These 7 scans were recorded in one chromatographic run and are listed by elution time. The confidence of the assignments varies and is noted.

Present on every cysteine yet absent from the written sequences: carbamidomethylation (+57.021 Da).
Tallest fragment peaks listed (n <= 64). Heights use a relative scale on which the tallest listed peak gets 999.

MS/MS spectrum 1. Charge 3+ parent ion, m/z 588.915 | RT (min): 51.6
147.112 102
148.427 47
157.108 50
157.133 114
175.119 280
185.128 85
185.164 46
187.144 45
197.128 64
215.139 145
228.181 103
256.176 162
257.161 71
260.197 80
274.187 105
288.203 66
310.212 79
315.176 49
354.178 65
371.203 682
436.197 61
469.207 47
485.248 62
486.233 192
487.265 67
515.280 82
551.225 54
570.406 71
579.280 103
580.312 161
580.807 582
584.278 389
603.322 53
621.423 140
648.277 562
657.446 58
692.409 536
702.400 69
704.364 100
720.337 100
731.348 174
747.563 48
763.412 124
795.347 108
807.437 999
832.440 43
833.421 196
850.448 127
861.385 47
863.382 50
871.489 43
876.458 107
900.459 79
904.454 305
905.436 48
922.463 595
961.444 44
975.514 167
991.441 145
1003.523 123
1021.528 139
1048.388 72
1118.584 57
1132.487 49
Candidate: TTQNM[+15.9949]SYQFPDM[+15.9949]NR, probability 90%
Calculated monoisotopic mass: 1763.7243 Da; Explained intensity: 17%
Ions assigned:
| m/z | ion |
|---|---|
| 648.277 | y5 |
| 584.278 | y5-CH4SO |
| 175.119 | y1 |
| 731.348 | y6-CH4SO |
| 795.347 | y6 |
| 436.197 | y3 |
| 551.225 | y4 |
| 157.108 | y1-H2O |

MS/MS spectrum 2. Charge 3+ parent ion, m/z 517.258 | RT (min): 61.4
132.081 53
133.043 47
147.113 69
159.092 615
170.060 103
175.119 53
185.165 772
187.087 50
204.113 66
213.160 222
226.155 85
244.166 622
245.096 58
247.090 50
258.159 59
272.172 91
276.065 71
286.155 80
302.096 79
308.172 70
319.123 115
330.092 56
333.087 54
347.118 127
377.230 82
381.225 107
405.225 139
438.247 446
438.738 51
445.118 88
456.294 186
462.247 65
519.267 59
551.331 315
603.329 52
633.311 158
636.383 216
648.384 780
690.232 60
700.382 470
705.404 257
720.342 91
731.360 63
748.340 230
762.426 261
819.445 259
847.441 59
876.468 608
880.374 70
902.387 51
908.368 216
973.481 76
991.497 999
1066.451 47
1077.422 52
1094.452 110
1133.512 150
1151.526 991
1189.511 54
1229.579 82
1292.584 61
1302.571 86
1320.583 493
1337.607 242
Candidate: IVWCDGGGGPLGHPK, probability 99%
Calculated monoisotopic mass: 1548.7507 Da; Explained intensity: 74%
Ions assigned:
| m/z | ion |
|---|---|
| 991.497 | y11 |
| 1151.526 | y12 |
| 648.384 | y6 |
| 185.165 | a2 |
| 244.166 | y2 |
| 159.092 | imm(W) |
| 876.468 | y10 |
| 1320.583 | y13-NH3 |
| 438.247 | y4 |
| 551.331 | y5 |
| 762.426 | y8 |
| 819.445 | y9 |
| 705.404 | y7 |
| 1337.607 | y13 |
| 213.160 | b2 |
| 1133.512 | y12-H2O |
| 405.225 | int. PLGH |
| 347.118 | int. WC |
| 319.123 | int. WC-CO |
| 381.225 | y3 |
| 226.155 | y2-H2O |
| 286.155 | int. VW |
| 973.481 | y11-H2O |
| 276.065 | int. CD |
| 308.172 | int. LGH |
| 147.113 | y1 |
| 258.159 | int. VW-CO |
| 333.087 | int. CDG |
| 902.387 | b9 |
| 438.738 | y10²⁺ |
| 133.043 | imm(C(cam)) |

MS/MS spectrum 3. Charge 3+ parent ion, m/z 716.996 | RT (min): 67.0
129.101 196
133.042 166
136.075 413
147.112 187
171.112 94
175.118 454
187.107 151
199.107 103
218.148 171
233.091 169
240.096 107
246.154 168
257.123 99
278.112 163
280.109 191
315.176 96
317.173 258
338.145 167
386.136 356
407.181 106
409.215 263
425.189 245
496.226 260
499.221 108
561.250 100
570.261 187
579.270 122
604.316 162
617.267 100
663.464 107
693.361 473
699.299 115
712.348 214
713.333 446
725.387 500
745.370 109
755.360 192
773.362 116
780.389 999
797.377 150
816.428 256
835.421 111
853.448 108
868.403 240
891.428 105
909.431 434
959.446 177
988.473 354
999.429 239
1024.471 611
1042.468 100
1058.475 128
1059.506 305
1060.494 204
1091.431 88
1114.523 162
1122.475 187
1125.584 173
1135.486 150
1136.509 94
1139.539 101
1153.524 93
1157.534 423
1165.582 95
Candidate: WTHAPFGAEQDESGNIYAR, probability 99%
Calculated monoisotopic mass: 2147.9661 Da; Explained intensity: 37%
Ions assigned:
| m/z | ion |
|---|---|
| 780.389 | y7 |
| 1024.471 | y9 |
| 693.361 | y6 |
| 175.118 | y1 |
| 909.431 | y8 |
| 136.075 | imm(Y) |
| 409.215 | y3 |
| 496.226 | b4 |
| 425.189 | b3 |
| 868.403 | b8 |
| 246.154 | y2 |
| 1135.486 | y10-NH3 |
| 499.221 | b9²⁺ |
| 407.181 | b3-H2O |
| 891.428 | y8-H2O |

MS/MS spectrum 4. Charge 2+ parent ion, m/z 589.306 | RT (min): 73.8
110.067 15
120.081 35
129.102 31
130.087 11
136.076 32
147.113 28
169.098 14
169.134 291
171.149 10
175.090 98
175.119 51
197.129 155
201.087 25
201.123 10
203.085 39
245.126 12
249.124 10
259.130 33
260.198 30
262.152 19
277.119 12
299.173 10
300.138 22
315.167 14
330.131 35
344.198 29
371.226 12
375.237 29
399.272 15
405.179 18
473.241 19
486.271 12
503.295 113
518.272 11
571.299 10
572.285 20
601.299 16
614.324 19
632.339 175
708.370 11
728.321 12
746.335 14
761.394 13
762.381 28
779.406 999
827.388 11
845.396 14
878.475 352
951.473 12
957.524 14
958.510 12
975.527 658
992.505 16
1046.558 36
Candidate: MAPVFEQLSR, probability 99%
Calculated monoisotopic mass: 1176.5961 Da; Explained intensity: 88%
Ions assigned:
| m/z | ion |
|---|---|
| 779.406 | y6 |
| 975.527 | y8 |
| 878.475 | y7 |
| 169.134 | int. PV-CO |
| 632.339 | y5 |
| 197.129 | int. PV |
| 503.295 | y4 |
| 175.090 | a2 |
| 175.119 | y1 |
| 203.085 | b2 |
| 1046.558 | y9 |
| 120.081 | imm(F) |
| 344.198 | int. PVF |
| 375.237 | y3 |
| 762.381 | y6-NH3 |
| 300.138 | b3 |
| 262.152 | y2 |
| 614.324 | y5-H2O |
| 473.241 | int. PVFE |
| 405.179 | int. FEQ |
| 601.299 | int. PVFEQ |
| 169.098 | int. AP |
| 957.524 | y8-H2O |
| 761.394 | y6-H2O |
| 245.126 | y2-NH3 |
| 277.119 | int. FE |
| 486.271 | y4-NH3 |
| 958.510 | y8-NH3 |
| 201.123 | int. LS |
| 249.124 | int. FE-CO |

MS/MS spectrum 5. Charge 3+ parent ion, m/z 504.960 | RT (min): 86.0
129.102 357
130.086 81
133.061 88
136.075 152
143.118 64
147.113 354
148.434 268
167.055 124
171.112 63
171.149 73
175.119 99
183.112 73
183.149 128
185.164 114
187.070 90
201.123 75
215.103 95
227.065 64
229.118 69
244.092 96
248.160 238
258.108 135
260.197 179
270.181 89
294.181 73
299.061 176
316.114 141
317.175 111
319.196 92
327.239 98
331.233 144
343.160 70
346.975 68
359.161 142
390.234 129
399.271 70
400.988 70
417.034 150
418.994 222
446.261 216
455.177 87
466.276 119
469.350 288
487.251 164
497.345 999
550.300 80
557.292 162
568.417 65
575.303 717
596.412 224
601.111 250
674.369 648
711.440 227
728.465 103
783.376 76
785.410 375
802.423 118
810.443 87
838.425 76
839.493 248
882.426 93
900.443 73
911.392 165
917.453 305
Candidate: KVVGLVDQVEDALK, probability 99%
Calculated monoisotopic mass: 1511.8559 Da; Explained intensity: 61%
Ions assigned:
| m/z | ion |
|---|---|
| 497.345 | b5 |
| 575.303 | y5 |
| 674.369 | y6 |
| 785.410 | y7-NH3 |
| 129.102 | y1-H2O |
| 147.113 | y1 |
| 917.453 | y8 |
| 469.350 | a5 |
| 839.493 | b8 |
| 711.440 | b7 |
| 596.412 | b6 |
| 446.261 | y4 |
| 260.197 | y2 |
| 557.292 | y5-H2O |
| 331.233 | y3 |
| 316.114 | int. EDA |
| 802.423 | y7 |
| 327.239 | b3 |
| 244.092 | int. DQ |
| 215.103 | int. VD |
| 187.070 | int. DA |
| 270.181 | int. VGL |
| 130.086 | y1-NH3 |
| 201.123 | int. VE-CO |
| 343.160 | int. VDQ |
| 229.118 | int. VE |
| 568.417 | a6 |
| 143.118 | int. GL-CO |
| 171.112 | int. GL |

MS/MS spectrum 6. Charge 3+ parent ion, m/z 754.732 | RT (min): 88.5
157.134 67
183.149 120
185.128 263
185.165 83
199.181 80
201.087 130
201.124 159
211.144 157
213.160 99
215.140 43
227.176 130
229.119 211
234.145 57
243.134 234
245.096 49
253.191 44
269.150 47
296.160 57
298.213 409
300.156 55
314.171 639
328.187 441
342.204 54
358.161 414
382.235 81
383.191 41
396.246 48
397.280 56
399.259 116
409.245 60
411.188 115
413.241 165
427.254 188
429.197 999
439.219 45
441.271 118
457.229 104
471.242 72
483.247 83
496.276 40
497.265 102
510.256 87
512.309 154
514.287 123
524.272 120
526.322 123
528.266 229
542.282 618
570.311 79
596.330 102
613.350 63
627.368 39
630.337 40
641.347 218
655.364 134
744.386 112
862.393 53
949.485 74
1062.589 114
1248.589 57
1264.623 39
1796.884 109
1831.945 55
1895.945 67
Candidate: GVPLVADM[+15.9949]SSNILTRPFDVSK, probability 60%
Ions assigned:
| m/z | ion |
|---|---|
| 1062.589 | y9 |
| 1796.884 | y16 |
| 1895.945 | y17 |
| 234.145 | y2 |
| 1831.945 | y17-CH4SO |

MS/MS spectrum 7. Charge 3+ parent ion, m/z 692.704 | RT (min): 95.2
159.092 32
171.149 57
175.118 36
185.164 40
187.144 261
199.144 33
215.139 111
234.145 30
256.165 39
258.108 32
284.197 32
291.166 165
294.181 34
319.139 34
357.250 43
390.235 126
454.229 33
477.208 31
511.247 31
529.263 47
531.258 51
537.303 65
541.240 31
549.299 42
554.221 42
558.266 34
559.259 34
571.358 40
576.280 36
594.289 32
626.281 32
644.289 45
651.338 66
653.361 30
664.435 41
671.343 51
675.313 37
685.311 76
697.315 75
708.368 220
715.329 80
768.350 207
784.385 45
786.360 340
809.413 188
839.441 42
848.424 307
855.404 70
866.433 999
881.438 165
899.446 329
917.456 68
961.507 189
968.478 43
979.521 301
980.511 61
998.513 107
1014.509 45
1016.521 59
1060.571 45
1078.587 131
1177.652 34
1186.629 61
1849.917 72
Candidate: TLEGQDAAIVVLGTGNFVGSK, probability 99%
Calculated monoisotopic mass: 2075.0899 Da; Explained intensity: 78%
Ions assigned:
| m/z | ion |
|---|---|
| 866.433 | y9 |
| 786.360 | b8 |
| 899.446 | b9 |
| 848.424 | y9-H2O |
| 979.521 | y10 |
| 187.144 | a2 |
| 708.368 | y7 |
| 768.350 | b8-H2O |
| 961.507 | y10-H2O |
| 809.413 | y8 |
| 291.166 | y3 |
| 881.438 | b9-H2O |
| 1078.587 | y11 |
| 390.235 | y4 |
| 215.139 | b2 |
| 998.513 | b10 |
| 715.329 | b7 |
| 697.315 | b7-H2O |
| 537.303 | y5 |
| 980.511 | b10-H2O |
| 171.149 | int. VV-CO |
| 529.263 | b5 |
| 644.289 | b6 |
| 1060.571 | y11-H2O |
| 256.165 | int. AAI |
| 1177.652 | y12 |
| 319.139 | int. GNF |
| 199.144 | int. VV |
| 284.197 | int. AIV |
| 626.281 | b6-H2O |
| 258.108 | int. DAA |
| 511.247 | b5-H2O |
| 234.145 | y2 |

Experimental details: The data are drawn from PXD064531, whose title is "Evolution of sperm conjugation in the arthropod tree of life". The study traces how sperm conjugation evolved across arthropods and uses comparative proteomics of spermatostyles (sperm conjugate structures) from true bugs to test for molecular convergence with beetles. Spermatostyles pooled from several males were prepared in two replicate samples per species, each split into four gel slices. Sample details: organism: Cuerna striata; material: spermatostyles (pooled from several males); extract: SDS-PAGE gel slice, in-gel tryptic digest; fraction: gel slice 4. Cleavage enzyme: trypsin. The peptides were measured on Orbitrap Fusion Lumos.